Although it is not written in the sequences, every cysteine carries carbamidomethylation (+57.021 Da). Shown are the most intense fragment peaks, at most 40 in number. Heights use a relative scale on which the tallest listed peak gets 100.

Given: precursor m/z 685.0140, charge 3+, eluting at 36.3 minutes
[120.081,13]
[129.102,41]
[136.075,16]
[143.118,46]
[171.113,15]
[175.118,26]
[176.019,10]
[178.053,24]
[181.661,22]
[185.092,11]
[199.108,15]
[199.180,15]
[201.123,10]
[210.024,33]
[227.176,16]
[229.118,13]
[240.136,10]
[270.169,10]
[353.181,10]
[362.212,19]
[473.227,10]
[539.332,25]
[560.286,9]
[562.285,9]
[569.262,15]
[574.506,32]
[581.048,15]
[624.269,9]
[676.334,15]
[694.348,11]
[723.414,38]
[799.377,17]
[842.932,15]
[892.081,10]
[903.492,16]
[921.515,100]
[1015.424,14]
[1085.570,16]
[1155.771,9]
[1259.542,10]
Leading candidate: LLEENEAM[Oxidation]SVPTPSPAPVR, 90%
Mass error: +0.2 ppm; Explained intensity: 40%; Bond coverage: 6 of 18; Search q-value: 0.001; Species: Mus musculus; Measured neutral mass: 2052.020 Da
Fragment annotation:
175.118,y1
199.180,a2
227.176,b2
270.169,y5^2
353.181,internal PSPA
362.212,y7^2
539.332,y5
723.414,y7
799.377,b7
903.492,y9-18
921.515,y9
1015.424,b9-18

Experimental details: Sampled organism(s): Mus musculus. Recorded for this sample: material: keratinocytes; genotype: Cre-inducible TurboID-MAP3K1 transgenic. Enzyme: trypsin. Peptides were fragmented with HCD and the spectra were recorded on Orbitrap Eclipse.